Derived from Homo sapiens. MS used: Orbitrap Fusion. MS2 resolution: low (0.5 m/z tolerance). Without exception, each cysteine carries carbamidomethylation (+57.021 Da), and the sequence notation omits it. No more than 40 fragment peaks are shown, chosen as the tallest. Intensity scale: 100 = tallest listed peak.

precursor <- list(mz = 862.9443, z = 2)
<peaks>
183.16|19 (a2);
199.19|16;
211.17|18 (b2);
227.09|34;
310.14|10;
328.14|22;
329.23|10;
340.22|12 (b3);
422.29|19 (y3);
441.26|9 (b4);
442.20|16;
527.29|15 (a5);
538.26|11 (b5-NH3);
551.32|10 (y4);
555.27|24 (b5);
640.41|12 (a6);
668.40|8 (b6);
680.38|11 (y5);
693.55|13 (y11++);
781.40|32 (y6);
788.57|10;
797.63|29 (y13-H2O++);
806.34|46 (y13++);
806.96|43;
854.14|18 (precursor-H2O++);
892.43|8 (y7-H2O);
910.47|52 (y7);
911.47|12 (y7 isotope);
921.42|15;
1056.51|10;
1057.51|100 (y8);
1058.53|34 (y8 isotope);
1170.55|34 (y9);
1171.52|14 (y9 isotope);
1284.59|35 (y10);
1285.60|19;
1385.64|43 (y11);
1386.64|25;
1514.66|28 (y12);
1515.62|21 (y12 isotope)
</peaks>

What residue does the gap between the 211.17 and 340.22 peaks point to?
Difference 129.05, in line with glutamate (E) (residue mass 129.04).

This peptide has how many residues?
Length: 14 residues.

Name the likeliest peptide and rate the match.
LPETNLFETEETR(+10)K(+8)
Estimated confidence: 0.99

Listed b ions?
b2, b3, b4, b5 and b6.

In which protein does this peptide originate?
Lysine--tRNA ligase (KARS1, Q15046), residues 408 to 421.

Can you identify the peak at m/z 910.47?
m/z 910.47 represents y7, namely the last 7 residues (ETEETRK), charge 1+.